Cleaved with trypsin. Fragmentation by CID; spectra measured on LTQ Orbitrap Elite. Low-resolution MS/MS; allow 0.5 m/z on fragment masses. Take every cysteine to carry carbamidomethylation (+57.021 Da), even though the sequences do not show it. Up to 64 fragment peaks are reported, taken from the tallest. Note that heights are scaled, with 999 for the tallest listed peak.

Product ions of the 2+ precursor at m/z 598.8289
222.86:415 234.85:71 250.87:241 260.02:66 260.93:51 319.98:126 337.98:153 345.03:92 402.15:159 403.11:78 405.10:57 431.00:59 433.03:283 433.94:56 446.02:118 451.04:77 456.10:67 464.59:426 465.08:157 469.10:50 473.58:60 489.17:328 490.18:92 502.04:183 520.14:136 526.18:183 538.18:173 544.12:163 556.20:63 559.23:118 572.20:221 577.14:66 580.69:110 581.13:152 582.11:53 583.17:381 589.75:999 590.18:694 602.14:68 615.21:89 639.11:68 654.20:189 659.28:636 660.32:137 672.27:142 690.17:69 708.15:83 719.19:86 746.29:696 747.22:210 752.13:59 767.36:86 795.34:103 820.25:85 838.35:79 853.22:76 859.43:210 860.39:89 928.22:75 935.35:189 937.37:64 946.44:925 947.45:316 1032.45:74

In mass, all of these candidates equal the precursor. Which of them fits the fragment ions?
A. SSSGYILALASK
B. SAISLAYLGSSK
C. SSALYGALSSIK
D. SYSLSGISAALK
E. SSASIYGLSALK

D
Matching b and y ions: 4 for A, 3 for B, 5 for C, 16 for D and 4 for E.

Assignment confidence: 99%
Labelled peaks:
m/z 589.75: precursor-H2O++
m/z 946.44: y(10)
m/z 746.29: y(8)
m/z 659.28: y(7)
m/z 222.86: a(2)
m/z 489.17: y(5)
m/z 947.45: y(10) 13C
m/z 433.03: b(4)-H2O
m/z 250.87: b(2)
m/z 747.22: y(8) 13C
m/z 859.43: y(9)
m/z 538.18: b(5)
m/z 402.15: y(4)
m/z 337.98: b(3)
m/z 660.32: y(7) 13C
m/z 520.14: b(5)-H2O
m/z 319.98: b(3)-H2O
m/z 795.34: b(8)
m/z 490.18: y(5) 13C
m/z 860.39: y(9) 13C
m/z 708.15: b(7)
m/z 838.35: a(9)
m/z 451.04: b(4)
m/z 1032.45: b(11)-H2O
m/z 690.17: b(7)-H2O
m/z 602.14: y(6)
m/z 260.02: y(2)
m/z 577.14: b(6)-H2O
m/z 937.37: b(10)
m/z 473.58: y(10)++
m/z 433.94: b(4)-H2O 13C